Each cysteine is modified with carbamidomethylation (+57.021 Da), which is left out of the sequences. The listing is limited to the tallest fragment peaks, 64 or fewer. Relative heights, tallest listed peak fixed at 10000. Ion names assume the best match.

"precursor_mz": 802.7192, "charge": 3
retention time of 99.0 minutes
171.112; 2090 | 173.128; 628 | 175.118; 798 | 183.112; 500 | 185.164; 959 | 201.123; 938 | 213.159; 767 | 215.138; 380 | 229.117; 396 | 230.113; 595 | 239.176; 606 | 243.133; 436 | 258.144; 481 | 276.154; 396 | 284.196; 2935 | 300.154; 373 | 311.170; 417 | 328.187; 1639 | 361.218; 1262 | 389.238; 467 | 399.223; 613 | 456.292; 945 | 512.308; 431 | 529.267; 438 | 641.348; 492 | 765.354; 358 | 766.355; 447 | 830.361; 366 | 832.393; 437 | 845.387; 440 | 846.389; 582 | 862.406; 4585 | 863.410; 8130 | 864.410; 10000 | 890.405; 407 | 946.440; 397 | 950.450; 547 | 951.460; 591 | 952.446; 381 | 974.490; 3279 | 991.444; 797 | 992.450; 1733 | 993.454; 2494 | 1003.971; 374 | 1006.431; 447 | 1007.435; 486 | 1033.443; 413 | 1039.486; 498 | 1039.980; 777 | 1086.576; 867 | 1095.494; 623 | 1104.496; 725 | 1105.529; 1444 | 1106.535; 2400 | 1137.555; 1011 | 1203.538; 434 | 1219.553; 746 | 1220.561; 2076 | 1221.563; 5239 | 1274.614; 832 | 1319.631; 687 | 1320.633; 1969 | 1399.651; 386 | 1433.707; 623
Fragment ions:
173.128 → a(2)
183.112 → b(2)-H2O
201.123 → b(2)
258.144 → y(2)-H2O
276.154 → y(2)
311.170 → b(3)-H2O
389.238 → y(3)
765.354 → b(13)++
832.393 → y(13)++
946.440 → y(15)++
974.490 → y(8)
1003.971 → y(16)++
1039.486 → y(17)++
1039.980 → y(17)++ iso1
1137.555 → y(9)
1274.614 → y(10)
Top candidate: VTQADLDNFQHYPSNTWLEK
Reliability: 90%
Modifications: none
Theoretical neutral mass: 2405.1288 Da
Intensity explained: 15%
Backbone bonds with an ion: 11 of 19
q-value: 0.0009
Protein match: fatty acid amide hydrolase (MEDL_8387, A0A8S3QD09)
Observed mass: 2405.136 Da
Cleavage: one end was not made by the enzyme

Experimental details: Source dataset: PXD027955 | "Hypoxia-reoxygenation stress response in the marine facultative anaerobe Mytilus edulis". Biological source: Mytilus edulis. The sample: material: digestive gland mitochondria; extract: phosphoprotein enrichment; treatment: hypoxia-reoxygenation (10 min anoxia, 15 min reoxygenation). Cleaved with trypsin. The mass spectrometer used for acquisition was Q Exactive.